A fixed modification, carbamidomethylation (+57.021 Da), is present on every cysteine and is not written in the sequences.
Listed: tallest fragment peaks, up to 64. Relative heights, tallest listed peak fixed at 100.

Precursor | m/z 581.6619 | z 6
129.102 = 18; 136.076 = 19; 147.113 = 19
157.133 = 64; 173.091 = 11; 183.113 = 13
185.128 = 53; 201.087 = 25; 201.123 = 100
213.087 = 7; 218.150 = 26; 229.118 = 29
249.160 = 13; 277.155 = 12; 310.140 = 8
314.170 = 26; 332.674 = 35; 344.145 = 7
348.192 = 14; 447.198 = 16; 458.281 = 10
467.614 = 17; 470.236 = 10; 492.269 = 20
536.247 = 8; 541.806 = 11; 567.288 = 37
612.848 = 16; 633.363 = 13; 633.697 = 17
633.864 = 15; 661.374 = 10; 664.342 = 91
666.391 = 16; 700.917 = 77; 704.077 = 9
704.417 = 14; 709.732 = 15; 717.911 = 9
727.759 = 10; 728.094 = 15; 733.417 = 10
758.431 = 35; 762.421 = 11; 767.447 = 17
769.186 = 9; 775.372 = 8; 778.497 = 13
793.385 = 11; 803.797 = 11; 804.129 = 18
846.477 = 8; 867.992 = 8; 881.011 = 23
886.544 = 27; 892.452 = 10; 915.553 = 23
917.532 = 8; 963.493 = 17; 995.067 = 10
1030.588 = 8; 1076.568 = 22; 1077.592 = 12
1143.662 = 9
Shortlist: {"LAEVPGRLGALLHPPDPIVINHVIAVEPPHDAK": 0.90}
Source protein: Brahma-associated protein of 60 kDa isoform X1 (LOC113508807, A0A7E5X4V9) | Location: 388-420 | Protein's organism: Trichoplusia ni | Precursor neutral mass: 3483.928 Da | Order not shown by the fragments: L1-A2, V4-V23, H30-D31
Peak labels: 129.102 y1-H2O | 147.113 y1 | 157.133 a2 | 173.091 internal-AE-CO | 185.128 b2 | 201.087 internal-AE | 201.123 y2-NH3 | 213.087 internal-PD | 218.150 y2 | 229.118 internal-EV | 310.140 internal-PPD | 314.170 b3 | 332.674 y6++ | 447.198 internal-HPPD | 470.236 y4 | 567.288 y5 | 664.342 y6 | 775.372 y7-H2O | 793.385 y7 | 803.797 b23+++ | 804.129 b23+++ 13C | 892.452 y8 | 963.493 y9 | 1076.568 y10

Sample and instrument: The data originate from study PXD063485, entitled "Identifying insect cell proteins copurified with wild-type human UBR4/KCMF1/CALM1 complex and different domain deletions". Origin (species): Trichoplusia ni. The sample: strain: High Five cells; material: purified recombinant human UBR4/KCMF1/CALM1 complex with copurified insect proteins; extract: HisTrap affinity and size-exclusion purification. Proteins were proteolysed with trypsin. How were the spectra acquired? On Orbitrap Exploris 480, using HCD.